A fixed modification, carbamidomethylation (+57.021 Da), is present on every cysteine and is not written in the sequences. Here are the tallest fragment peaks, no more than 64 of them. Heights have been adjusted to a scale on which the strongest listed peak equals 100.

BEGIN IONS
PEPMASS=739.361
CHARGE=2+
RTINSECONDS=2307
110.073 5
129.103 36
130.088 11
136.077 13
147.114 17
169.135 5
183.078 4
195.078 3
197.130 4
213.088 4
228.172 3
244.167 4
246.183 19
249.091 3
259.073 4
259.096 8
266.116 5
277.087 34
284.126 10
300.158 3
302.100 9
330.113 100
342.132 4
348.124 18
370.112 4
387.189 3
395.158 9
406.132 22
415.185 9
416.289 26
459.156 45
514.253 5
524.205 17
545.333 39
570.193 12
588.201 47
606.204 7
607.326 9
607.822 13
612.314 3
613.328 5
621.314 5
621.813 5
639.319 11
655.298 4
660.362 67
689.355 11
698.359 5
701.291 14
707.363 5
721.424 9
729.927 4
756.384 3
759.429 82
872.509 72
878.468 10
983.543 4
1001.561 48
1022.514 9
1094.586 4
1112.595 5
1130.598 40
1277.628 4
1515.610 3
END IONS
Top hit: EAM(ox)EELVDEGLVK 99%
PTMs: oxidation on M3 | Molecular formula: C62H104N14O25S | Theoretical neutral mass: 1476.7018 Da | Matched intensity: 83% | Observed mass: 1476.707 Da | Residues whose order the peaks leave open: E1-A2, G10-L11
Marked peaks:
147.114 → y1
246.183 → y2
416.289 → y4
545.333 → y5
660.362 → y6
759.429 → y7
872.509 → y8
1001.561 → y9
1130.598 → y10
1277.628 → y11
639.319 → y11++
348.124 → b3
606.204 → b5
129.103 → y1-H2O
130.088 → y1-NH3
228.172 → y2-H2O
983.543 → y9-H2O
1112.595 → y10-H2O
607.326 → y11-CH4SO++
183.078 → b2-H2O
284.126 → b3-CH4SO
330.113 → b3-H2O
459.156 → b4-H2O
588.201 → b5-H2O
655.298 → b6-CH4SO
701.291 → b6-H2O
707.363 → precursor-CH4SO++
249.091 → M(ox)E-CO internal
259.096 → EE internal
277.087 → M(ox)E internal
300.158 → EGL internal
302.100 → DEG internal
406.132 → M(ox)EE internal
415.185 → DEGL internal
607.822 → y11-CH4SO++ isotope

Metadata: The material is from Homo sapiens. Fragmentation type: HCD.